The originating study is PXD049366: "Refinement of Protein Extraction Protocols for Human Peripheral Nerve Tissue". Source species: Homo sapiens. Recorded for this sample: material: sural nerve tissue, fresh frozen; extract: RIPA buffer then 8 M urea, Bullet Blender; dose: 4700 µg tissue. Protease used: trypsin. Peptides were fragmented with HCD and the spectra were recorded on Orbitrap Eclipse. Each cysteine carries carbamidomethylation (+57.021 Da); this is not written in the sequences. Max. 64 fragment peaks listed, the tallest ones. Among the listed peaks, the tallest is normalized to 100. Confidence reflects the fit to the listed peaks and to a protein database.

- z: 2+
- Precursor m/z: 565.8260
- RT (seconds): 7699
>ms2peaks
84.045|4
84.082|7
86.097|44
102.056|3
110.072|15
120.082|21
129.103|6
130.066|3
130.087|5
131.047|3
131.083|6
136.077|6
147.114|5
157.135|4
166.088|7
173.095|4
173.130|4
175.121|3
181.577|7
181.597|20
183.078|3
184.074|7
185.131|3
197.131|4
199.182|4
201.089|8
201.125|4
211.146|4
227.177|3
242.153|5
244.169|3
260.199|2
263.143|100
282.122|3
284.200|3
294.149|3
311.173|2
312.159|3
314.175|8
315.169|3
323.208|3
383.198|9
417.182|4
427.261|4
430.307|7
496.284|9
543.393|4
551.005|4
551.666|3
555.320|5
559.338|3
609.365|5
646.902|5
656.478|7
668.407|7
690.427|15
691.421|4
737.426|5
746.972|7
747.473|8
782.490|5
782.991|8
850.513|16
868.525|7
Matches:
1. EALLQISIPF (confidence 99%)
PTMs: none
Elemental formula: C54H87N11O15
Precursor mass error: -0.8 ppm
Protein's organism: Homo sapiens
Measured neutral mass: 1129.637 Da
Peptide ends: one end was not made by the enzyme
Order taken from the database: E1-A2, S7-I8
Matched peaks: imm. E-H2O 84.045; imm. L/I 86.097; a1 102.056; imm. F 120.082; internal AL-CO 157.135; y1 166.088; a2 173.095; internal IS-CO 173.130; b2-H2O 183.078; internal AL 185.131; internal LL-CO 199.182; b2 201.089; internal IS 201.125; internal IP 211.146; internal LL 227.177; internal LQ 242.153; y2 263.143; b3 314.175; b4 427.261; b5 555.320; b6 668.407; b7-H2O 737.426; b8-H2O 850.513; b8 868.525